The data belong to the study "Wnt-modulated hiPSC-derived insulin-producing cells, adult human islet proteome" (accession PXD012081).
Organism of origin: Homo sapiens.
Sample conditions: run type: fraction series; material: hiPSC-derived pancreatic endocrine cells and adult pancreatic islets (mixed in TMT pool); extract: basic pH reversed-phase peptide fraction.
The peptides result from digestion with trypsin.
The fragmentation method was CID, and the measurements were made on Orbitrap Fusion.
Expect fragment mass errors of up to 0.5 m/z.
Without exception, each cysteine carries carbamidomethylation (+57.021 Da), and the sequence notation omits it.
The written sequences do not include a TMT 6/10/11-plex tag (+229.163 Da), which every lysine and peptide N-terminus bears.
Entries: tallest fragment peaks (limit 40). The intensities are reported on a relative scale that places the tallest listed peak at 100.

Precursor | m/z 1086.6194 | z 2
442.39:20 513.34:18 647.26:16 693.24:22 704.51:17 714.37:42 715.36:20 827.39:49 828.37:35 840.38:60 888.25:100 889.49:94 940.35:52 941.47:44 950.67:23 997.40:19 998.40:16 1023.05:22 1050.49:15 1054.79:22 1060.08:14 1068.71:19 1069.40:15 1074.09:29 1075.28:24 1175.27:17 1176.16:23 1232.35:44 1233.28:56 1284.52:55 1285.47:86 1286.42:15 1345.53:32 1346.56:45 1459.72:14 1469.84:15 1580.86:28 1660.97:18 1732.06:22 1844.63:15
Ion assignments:
b2 442.39
b3 513.34
y4 647.26
y5 704.51
b5 714.37
b5 M+1 715.36
b6 827.39
y7 888.25
b7 940.35
b8 997.40
y9 1074.09
y9 M+1 1075.28
y10 1175.27
y11 1232.35
b11 1284.52
y12 1345.53
Candidates: {"VIASNILGTGEPSGPSSK": 0.99}
PTMs: only the fixed ones; Formula: C89[13C]8H164N22[15N]2O31; Theoretical neutral mass: 2171.2203 Da; Precursor error: +1.8 ppm; Bond coverage: 10 of 17; Organism: Homo sapiens; Stretches of unproven order: V1-I2, S4-N5, G10-E11, P12-S13, P15-K18